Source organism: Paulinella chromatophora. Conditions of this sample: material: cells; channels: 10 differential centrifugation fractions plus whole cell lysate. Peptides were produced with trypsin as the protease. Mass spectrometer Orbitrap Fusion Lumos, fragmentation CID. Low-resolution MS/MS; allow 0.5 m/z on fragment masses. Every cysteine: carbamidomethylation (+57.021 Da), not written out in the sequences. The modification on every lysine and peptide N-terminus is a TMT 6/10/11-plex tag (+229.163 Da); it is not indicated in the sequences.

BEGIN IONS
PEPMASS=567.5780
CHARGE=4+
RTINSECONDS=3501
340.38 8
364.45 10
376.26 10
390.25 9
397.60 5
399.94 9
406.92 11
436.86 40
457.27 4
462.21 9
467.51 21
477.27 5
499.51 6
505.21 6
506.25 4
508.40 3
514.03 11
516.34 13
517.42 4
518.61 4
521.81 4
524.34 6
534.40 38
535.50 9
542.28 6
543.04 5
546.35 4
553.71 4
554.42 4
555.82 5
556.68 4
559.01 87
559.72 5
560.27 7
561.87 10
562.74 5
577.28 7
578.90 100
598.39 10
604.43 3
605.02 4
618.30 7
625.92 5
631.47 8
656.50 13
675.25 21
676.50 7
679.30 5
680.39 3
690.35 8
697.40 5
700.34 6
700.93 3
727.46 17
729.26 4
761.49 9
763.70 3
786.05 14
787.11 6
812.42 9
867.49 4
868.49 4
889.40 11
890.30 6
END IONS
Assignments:
* 376.26 = y1
* 399.94 = b6²⁺
* 457.27 = b7²⁺
* 477.27 = y2
* 516.34 = y3-H2O
* 517.42 = y3-H2O 13C
* 521.81 = b8²⁺
* 534.40 = y3
* 535.50 = y3 13C
* 598.39 = b4
* 697.40 = y4
* 727.46 = b5
* 786.05 = b11²⁺
* 867.49 = b12²⁺
* 868.49 = y6
Sequence: GIVVEADEKGNYGTK, 0.99
Mods: only the fixed ones
Theoretical neutral mass: 2266.2777 Da
Mass error: +2.3 ppm
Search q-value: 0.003
Protein: DNA-directed RNA polymerase subunit beta'' (rpoC2, B1X3M8)
Position in protein: 257-271
Observed mass: 2266.283 Da
Order not fixed by the main ion series: G1-V4, G10-N11